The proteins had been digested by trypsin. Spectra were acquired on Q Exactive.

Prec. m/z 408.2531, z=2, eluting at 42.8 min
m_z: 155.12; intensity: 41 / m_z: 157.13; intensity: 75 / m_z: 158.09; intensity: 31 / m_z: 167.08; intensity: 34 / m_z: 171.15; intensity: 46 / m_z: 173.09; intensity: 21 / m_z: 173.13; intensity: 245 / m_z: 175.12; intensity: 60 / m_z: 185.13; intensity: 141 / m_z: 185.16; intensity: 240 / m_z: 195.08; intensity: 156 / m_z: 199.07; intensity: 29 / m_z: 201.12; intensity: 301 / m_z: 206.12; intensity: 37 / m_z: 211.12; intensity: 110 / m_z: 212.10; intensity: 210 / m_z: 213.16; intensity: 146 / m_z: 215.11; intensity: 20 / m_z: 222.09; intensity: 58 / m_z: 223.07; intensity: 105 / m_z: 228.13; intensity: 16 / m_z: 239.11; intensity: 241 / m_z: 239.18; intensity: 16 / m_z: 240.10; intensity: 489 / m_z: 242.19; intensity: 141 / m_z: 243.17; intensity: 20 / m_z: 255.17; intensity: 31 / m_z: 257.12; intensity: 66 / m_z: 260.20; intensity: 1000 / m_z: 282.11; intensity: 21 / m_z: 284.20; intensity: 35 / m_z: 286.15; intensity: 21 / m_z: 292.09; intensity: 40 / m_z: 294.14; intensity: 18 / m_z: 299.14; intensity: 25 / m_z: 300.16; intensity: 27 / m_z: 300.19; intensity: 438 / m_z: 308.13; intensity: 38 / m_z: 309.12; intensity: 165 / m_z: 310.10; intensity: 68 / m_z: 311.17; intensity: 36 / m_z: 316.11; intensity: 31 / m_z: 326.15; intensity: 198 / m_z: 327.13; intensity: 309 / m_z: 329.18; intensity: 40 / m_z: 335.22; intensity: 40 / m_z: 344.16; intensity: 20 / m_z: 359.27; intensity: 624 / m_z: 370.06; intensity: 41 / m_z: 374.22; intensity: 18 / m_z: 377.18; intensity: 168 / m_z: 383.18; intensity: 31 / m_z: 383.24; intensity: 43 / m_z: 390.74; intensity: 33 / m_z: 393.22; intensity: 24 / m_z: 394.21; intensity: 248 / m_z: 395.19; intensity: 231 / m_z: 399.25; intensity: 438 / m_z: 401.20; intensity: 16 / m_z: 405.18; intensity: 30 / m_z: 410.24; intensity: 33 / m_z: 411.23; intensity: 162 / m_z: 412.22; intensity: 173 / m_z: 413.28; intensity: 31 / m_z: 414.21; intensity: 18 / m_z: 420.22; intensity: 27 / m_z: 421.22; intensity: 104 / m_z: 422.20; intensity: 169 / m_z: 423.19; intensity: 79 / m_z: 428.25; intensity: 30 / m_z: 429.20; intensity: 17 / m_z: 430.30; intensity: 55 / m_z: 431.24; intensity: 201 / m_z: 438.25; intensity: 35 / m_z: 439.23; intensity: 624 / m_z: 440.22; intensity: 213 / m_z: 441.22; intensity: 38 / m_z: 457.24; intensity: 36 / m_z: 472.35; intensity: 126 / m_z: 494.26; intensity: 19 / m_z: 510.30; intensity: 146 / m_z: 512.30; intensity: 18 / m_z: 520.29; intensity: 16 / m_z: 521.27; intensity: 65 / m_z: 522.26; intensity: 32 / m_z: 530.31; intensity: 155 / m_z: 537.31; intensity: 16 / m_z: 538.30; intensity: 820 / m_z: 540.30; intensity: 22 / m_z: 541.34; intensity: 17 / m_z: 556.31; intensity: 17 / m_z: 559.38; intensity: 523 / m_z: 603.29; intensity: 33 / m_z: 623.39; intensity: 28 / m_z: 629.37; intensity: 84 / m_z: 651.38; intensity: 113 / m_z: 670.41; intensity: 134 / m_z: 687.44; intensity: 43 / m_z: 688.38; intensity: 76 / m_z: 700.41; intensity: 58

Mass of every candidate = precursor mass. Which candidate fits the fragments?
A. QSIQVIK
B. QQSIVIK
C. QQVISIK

Pick B, QQSIVIK.

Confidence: 0.99
Peak identities:
- 173.13: int SI-CO
- 185.16: int IV-CO
- 201.12: int SI
- 213.16: int IV
- 239.11: b2-H2O
- 240.10: b2-NH3
- 242.19: y2-H2O
- 243.17: y2-NH3
- 257.12: b2
- 260.20: y2
- 300.19: int SIV
- 311.17: int QSI-H2O
- 326.15: b3-H2O
- 327.13: b3-NH3
- 329.18: int QSI
- 335.22: y6-H2O(2+)
- 344.16: b3
- 359.27: y3
- 399.25: prec-H2O(2+)
- 413.28: int SIVI
- 428.25: int QSIV
- 439.23: b4-H2O
- 457.24: b4
- 472.35: y4
- 538.30: b5-H2O
- 556.31: b5
- 559.38: y5
- 651.38: b6-H2O
- 670.41: y6-NH3
- 687.44: y6